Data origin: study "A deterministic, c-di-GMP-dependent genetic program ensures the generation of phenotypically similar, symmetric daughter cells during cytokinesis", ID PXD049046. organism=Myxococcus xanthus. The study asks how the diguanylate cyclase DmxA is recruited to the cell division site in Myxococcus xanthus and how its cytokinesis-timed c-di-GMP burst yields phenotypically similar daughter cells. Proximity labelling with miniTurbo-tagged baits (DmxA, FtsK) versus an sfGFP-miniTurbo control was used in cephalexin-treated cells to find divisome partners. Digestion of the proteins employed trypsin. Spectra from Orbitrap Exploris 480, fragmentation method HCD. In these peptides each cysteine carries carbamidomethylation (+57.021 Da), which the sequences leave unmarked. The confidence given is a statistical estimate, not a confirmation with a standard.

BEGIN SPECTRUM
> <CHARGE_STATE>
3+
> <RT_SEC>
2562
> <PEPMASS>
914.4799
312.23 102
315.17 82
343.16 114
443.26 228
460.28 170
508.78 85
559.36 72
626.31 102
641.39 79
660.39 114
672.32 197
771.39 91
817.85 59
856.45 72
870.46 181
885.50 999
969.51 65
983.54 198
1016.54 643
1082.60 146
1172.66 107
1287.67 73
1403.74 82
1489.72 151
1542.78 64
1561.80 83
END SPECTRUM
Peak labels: 460.28 y4 | 559.36 y5 +V | 660.39 y6 +T | 885.50 y8 +PQ | 443.26 y8^2 | 1016.54 y9 +M | 508.78 y9^2 | 1287.67 y12 +DGV | 1489.72 y14 +SD | 343.16 b4 | 672.32 b7 +TDI | 771.39 b8 +V | 870.46 b9 +V | 983.54 b10 +L | 1082.60 b11 +V | 315.17 a4 | 312.23 IVV internal | 626.31 PQTVEA internal
Ranking:
1. GADVTDIVVLVVASDDGVMPQTVEAIK 99%
Modified residues: none
Monoisotopic mass: 2740.4205 Da
Explained intensity: 86%
Cleavages seen: 13 of 26
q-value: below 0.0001
Species: Myxococcus xanthus